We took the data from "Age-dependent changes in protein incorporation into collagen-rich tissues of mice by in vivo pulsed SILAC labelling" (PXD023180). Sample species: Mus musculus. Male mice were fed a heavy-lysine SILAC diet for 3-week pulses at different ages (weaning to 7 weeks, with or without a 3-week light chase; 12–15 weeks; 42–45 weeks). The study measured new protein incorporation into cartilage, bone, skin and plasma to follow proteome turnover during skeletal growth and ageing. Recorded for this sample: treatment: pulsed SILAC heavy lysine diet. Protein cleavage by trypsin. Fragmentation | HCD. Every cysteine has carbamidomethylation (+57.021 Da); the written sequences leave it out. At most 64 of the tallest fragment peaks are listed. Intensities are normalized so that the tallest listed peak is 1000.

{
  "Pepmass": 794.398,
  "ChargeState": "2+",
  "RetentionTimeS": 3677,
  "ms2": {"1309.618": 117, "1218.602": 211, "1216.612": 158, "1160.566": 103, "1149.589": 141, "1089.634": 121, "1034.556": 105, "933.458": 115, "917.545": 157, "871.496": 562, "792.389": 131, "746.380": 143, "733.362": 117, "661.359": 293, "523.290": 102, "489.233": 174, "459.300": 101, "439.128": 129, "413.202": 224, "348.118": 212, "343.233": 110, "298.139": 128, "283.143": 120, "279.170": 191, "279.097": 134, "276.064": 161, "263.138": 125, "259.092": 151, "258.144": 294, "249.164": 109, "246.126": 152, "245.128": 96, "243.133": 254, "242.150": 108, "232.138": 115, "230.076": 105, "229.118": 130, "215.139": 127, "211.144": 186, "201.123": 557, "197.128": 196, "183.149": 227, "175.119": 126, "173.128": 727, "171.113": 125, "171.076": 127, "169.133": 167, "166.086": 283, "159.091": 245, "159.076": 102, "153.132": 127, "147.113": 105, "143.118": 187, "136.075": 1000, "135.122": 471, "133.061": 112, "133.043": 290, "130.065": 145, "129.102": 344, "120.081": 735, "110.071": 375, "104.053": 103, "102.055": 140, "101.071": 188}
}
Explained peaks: no ion series assigned
Best candidate: none found